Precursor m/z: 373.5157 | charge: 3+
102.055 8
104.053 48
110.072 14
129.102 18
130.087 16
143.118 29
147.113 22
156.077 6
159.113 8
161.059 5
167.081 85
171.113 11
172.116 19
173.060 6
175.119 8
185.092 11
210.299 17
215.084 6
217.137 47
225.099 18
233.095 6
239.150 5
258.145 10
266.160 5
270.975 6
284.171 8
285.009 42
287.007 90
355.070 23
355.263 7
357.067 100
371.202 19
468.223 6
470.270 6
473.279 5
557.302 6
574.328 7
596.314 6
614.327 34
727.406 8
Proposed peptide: EMMLGSVSHK - high
Modifications: none
Formula: C46H79N13O15S2
Explained intensity: 29%
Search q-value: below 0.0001
From protein: Universal stress protein YxiE (yxiE, P42297)
Location: 126-135
Protein's organism: Bacillus subtilis
Precursor neutral mass: 1117.525 Da
Order not shown by the fragments: E1-M3
Peak identities:
147.113,y1
284.171,y2
371.202,y3
470.270,y4
557.302,y5
614.327,y6
727.406,y7
129.102,y1-18
130.087,y1-17
266.160,y2-18
596.314,y6-18
102.055,a1
233.095,a2
258.145,int LGS
104.053,M immonium
110.072,H immonium

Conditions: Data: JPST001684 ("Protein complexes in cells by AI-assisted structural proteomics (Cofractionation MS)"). Material from Bacillus subtilis subsp. subtilis str. 168 was analysed. The sample: strain: 168. The proteins underwent trypsin digestion. The measurements were made on Q Exactive.